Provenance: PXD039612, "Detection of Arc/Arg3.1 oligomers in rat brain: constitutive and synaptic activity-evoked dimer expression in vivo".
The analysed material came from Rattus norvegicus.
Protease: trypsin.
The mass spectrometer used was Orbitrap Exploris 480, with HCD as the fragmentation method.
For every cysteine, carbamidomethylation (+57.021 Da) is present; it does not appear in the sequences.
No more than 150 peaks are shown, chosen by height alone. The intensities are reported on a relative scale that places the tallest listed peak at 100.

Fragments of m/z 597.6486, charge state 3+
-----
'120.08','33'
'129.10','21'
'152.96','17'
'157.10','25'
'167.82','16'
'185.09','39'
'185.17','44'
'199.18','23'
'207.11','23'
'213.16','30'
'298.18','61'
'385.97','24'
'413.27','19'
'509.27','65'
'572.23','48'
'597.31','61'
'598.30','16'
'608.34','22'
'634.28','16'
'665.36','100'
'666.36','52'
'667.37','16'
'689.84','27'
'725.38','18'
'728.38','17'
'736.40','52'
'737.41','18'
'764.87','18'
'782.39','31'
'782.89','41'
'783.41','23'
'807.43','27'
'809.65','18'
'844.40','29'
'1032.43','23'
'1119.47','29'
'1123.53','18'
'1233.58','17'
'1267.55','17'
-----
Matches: {"LVVTPASSGGDAAGVSFQK": 0.90}
Formula: C78H127N21O27 | Error: +1.6 ppm | Intensity explained: 50% | Order not shown by the fragments: L1-V2, V3-T4, P5-S7, S8-D11, S16-K19
Ion assignments: 120.08: F immonium; 129.10: y1-H2O; 157.10: internal GV; 185.17: a2; 213.16: b2; 298.18: internal VTP; 413.27: b4; 509.27: y4; 608.34: y5; 665.36: y6; 666.36: y6 M+1; 689.84: y15(2+); 736.40: y7; 807.43: y8; 1123.53: y12